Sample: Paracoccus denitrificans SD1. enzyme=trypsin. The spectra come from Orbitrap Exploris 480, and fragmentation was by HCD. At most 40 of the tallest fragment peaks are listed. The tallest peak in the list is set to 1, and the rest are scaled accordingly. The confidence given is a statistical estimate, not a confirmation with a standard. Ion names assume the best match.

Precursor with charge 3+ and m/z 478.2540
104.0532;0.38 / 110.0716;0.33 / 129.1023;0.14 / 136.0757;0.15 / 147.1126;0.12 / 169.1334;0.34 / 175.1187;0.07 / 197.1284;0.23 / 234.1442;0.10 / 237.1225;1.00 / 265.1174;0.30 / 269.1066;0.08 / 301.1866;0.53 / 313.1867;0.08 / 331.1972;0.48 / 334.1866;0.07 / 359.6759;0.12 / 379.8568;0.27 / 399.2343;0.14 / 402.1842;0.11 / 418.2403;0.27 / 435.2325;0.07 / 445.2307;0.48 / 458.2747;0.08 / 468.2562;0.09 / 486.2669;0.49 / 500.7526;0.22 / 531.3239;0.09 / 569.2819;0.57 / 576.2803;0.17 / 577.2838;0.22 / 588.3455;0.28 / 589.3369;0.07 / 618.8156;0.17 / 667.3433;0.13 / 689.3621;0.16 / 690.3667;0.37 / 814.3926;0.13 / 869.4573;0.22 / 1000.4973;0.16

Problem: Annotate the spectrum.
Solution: 175.1187 -> y1 | 418.2403 -> y4 | 531.3239 -> y5 | 588.3455 -> y6 | 869.4573 -> y9 | 435.2325 -> y9(2+) | 1000.4973 -> y10 | 500.7526 -> y10(2+) | 569.2819 -> y11(2+) | 379.8568 -> y11(3+) | 618.8156 -> y12(2+) | 667.3433 -> y13(2+) | 445.2307 -> y13(3+) | 197.1284 -> b2 | 169.1334 -> a2 | 334.1866 -> internal PVH | 104.0532 -> M immonium | 110.0716 -> H immonium

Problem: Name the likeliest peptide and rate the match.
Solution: {"VPVHMGSHGIGVSR": "99%"}